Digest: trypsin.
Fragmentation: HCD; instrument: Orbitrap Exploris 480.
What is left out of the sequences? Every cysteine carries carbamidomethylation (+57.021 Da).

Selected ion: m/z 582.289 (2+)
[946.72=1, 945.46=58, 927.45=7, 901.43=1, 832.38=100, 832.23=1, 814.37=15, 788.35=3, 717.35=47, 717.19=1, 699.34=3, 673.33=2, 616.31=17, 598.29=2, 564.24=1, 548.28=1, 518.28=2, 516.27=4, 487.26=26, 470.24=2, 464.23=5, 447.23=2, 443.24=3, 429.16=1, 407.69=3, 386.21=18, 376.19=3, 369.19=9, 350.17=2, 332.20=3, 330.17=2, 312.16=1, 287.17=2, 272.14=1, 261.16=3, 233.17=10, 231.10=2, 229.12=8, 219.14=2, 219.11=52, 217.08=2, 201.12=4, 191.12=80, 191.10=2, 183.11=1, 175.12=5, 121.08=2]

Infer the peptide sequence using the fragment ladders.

Precursor m/z = 582.289, charge = 2+, neutral mass = 1162.563 Da.

y ions, from the C-terminus, starting at water plus a proton (19.018):
y1 175.12: +156.10 = R
y3 386.21: +211.09 = tentatively N + P, order unknown
y4 487.26: +101.05 = T
y5 616.31: +129.05 = E
y6 717.35: +101.04 = T
y7 832.38: +115.03 = D
y8 945.46: +113.08 = L/I
Delta mass, final y ion to intact peptide (MH+): 218.11 = tentatively A + F, order unknown

Beginning at a proton (1.007), read the b ions from the N-terminus:
b2 219.11: +218.10 = tentatively A + F, order unknown
b3 332.20: +113.09 = L/I
b4 447.23: +115.03 = D

Sequence with mass gaps: <gap 218.10>LDTET<gap 211.09>R. I and L are not distinguished.

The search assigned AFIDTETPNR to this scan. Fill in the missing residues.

218.10: AF, 218.106 by calculation
211.09: PN, 211.096 by calculation
Whole peptide: calculated 1162.562 Da, measured 1162.563.

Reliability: secure, 99%
Fragment ions:
ion	m/z
y7	832.38
a2	191.12
y8	945.46
b2	219.11
y6	717.35
y4	487.26
y3	386.21
y5	616.31
y7-H2O	814.37
internal FI-CO	233.17
y3-NH3	369.19
internal ID	229.12
y8-H2O	927.45
y1	175.12
y8-H2O^2	464.23
internal ID-CO	201.12
y6-H2O	699.34
y7-H2O^2	407.69
b3	332.20
internal FID	376.19
internal FI	261.16
y6-H2O^2	350.17
y4-NH3	470.24
b4	447.23
internal TE	231.10
y5-H2O	598.29
internal IDT	330.17
internal DT	217.08
internal IDT-H2O	312.16
y2-NH3	272.14